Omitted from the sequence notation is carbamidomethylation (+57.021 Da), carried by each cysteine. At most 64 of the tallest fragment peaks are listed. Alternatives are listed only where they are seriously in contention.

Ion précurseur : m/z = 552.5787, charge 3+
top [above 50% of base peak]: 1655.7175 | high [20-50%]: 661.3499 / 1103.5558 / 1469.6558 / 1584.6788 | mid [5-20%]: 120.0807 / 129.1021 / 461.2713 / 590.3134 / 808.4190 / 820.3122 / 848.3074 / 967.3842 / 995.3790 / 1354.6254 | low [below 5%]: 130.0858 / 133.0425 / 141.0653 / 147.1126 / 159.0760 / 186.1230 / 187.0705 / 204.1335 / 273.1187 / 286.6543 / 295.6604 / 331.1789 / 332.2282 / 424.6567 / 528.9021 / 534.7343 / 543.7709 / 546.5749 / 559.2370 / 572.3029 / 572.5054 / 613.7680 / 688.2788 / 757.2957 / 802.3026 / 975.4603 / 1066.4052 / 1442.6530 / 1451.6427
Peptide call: ADDKET(fo)CFAEEGKK
Chance of being right: 0.90
Modified residues: formylation on T6; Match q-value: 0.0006; Protein: Albumin (ALB, P02768); Protein positions: 585-598; Measured neutral mass: 1654.714 Da; Order not shown by the fragments: G12-K13
Assigned peaks:
m/z 120.08: immonium F
m/z 129.10: y1-H2O
m/z 130.09: y1-NH3
m/z 133.04: immonium C(cam)
m/z 147.11: y1
m/z 159.08: a2
m/z 186.12: GK internal
m/z 187.07: b2
m/z 286.65: y5-H2O++
m/z 295.66: y5++
m/z 331.18: y6++
m/z 332.23: y3
m/z 424.66: b7++
m/z 461.27: y4
m/z 528.90: y13+++
m/z 546.57: prec-H2O+++
m/z 559.24: b5
m/z 572.30: y5-H2O
m/z 590.31: y5
m/z 613.77: y10++
m/z 661.35: y6
m/z 688.28: b6
m/z 808.42: y7
m/z 820.31: a7
m/z 848.31: b7
m/z 967.38: a8
m/z 995.38: b8
m/z 1066.41: b9
m/z 1354.63: y11
m/z 1451.64: y12-H2O
m/z 1469.66: y12
m/z 1584.68: y13
m/z 1655.72: prec

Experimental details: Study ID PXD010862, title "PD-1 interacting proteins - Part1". Organism of origin: Mus musculus. Conditions of this sample: material: CD4+ effector T cells; extract: Strep-Tactin affinity purification of PD-1 complexes. Proteins were cut into peptides with trypsin. Instrument = Orbitrap Fusion Lumos. The peak lists were processed by MaxQuant, which moves fragments of known charge to their 1+ m/z.